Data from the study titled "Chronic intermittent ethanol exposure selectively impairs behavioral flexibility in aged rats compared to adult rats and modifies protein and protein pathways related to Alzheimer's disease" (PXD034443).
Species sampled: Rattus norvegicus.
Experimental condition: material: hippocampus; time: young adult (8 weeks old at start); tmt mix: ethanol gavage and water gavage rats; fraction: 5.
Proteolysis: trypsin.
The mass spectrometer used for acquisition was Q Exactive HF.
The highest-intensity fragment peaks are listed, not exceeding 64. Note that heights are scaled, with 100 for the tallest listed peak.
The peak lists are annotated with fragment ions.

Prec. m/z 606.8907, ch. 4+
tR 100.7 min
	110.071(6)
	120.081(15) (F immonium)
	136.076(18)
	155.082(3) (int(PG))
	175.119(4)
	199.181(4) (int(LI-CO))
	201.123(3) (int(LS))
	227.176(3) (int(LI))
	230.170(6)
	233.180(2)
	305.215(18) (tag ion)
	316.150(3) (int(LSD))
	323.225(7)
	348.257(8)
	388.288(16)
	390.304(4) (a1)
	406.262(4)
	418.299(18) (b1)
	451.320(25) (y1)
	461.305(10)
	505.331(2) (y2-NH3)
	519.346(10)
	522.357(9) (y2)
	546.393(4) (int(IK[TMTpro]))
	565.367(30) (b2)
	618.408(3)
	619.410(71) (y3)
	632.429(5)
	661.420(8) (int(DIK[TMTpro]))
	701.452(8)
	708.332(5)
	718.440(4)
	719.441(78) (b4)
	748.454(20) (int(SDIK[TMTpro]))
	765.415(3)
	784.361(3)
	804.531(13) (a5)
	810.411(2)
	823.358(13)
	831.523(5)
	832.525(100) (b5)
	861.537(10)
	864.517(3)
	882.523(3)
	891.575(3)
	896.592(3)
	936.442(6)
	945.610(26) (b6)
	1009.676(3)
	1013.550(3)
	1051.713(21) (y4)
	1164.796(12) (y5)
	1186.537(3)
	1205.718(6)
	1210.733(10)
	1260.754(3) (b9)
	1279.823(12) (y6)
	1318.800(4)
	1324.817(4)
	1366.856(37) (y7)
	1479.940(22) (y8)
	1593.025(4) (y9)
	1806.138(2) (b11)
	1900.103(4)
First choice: [TMTpro]-IFPGLILSDIK[TMTpro]PAK[TMTpro]
Chance of being right: 99%
Formula: C97[13C]21H197N19[15N]6O27; Calculated mass: 2423.5337 Da; Mass error: -0.0 ppm; Matched intensity: 74%; Backbone bonds with an ion: 12 of 13; Order taken from the database: P3-G4